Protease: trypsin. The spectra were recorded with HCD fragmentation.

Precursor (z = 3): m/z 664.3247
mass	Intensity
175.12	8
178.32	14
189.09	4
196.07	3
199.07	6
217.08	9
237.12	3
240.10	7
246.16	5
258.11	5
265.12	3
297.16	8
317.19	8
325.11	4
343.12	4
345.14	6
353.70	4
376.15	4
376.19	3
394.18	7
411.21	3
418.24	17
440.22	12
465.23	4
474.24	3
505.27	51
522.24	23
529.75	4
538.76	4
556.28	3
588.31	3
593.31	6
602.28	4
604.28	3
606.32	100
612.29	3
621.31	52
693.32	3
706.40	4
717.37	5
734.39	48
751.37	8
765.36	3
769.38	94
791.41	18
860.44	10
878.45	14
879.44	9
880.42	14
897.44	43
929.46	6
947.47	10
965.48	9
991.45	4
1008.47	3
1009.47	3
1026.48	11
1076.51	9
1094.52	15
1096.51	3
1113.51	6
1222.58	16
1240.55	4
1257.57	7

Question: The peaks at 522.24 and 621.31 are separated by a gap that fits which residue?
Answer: Difference 99.07, in line with valine (V) (residue mass 99.07).

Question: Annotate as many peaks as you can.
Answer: 175.12 is y1 | 246.16 is y2 | 317.19 is y3 | 418.24 is y4 | 505.27 is y5 | 606.32 is y6 | 769.38 is y7 | 897.44 is y8 | 1026.48 is y9 | 1113.51 is y10 | 1257.57 is y12 | 394.18 is b4 | 522.24 is b5 | 621.31 is b6 | 734.39 is b7 | 791.41 is b8 | 878.45 is b9 | 965.48 is b10 | 1094.52 is b11 | 1222.58 is b12 | 693.32 is b13 2+ | 588.31 is y6-H2O | 751.37 is y7-H2O | 376.19 is y7-H2O 2+ | 880.42 is y8-NH3 | 440.22 is y8-H2O 2+ | 1008.47 is y9-H2O | 1240.55 is y12-NH3 | 240.10 is b3-NH3 | 604.28 is b6-NH3 | 717.37 is b7-NH3 | 860.44 is b9-H2O | 947.47 is b10-H2O | 474.24 is b10-H2O 2+ | 1076.51 is b11-H2O | 538.76 is b11-H2O 2+ | 593.31 is a6 | 706.40 is a7 | 189.09 is TS internal | 199.07 is SE-H2O internal | 217.08 is SE internal | 237.12 is YT-CO internal | 258.11 is EQ internal | 265.12 is YT internal | 345.14 is SEQ internal

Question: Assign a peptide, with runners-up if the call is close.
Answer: AANHQVIGSSEQYTSTAAR, probability 99%

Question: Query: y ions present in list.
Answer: y1, y2, y3, y4, y5, y6, y7, y8, y9, y10 and y12.

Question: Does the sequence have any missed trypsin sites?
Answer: Zero missed sites.